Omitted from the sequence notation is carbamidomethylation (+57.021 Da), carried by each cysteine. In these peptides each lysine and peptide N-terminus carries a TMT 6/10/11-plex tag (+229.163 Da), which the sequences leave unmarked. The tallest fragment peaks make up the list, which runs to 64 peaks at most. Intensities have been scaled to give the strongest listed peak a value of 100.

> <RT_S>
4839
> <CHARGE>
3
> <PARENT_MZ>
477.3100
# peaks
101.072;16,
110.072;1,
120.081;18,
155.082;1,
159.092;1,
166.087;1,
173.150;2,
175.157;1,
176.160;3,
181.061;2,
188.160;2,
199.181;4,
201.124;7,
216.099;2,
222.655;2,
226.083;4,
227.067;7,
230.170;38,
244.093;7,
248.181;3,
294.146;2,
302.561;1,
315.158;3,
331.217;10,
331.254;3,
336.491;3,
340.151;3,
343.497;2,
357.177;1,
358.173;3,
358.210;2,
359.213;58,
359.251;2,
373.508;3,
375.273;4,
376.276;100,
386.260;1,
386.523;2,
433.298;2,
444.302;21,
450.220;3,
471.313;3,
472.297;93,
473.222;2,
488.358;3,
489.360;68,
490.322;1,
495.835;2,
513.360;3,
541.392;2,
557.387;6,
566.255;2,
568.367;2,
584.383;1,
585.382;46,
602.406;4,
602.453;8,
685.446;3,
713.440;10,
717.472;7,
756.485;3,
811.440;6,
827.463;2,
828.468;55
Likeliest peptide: EILQDLIK
Certainty: 99%
Runners-up: none
Modified residues: only the fixed ones
Formula: C60[13C]8H118N12[15N]2O18
Monoisotopic mass: 1428.8958 Da
Error: +8.7 ppm
Share of listed intensity explained: 80%
Bonds covered: 7 of 7
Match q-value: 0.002
Species: Mus musculus
Precursor neutral mass: 1428.908 Da
Marked peaks: Q immonium 101.07 | internal-QD-CO 216.10 | whole tag 230.17 | internal-QD 244.09 | a1 331.22 | internal-LQD 357.18 | b1 359.21 | y1-NH3 359.25 | y1 376.28 | a2 444.30 | b2 472.30 | y2 489.36 | a3 557.39 | b3 585.38 | a4 685.45 | b4 713.44 | y4 717.47 | b5-NH3 811.44 | b5 828.47

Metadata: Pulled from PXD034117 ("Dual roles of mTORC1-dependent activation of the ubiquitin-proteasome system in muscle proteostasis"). Sample species: Mus musculus. Gastrocnemius or tibialis anterior lysed in SDC, trypsin digested, TMT 10-plex labeled, high-pH fractionated into 12 fractions; nanoLC (EASY-nLC 1000, C18, 90 min gradient) on Q Exactive HF, HCD. Sample conditions: material: skeletal muscle. The digest was prepared with trypsin. These spectra were measured on Q Exactive HF.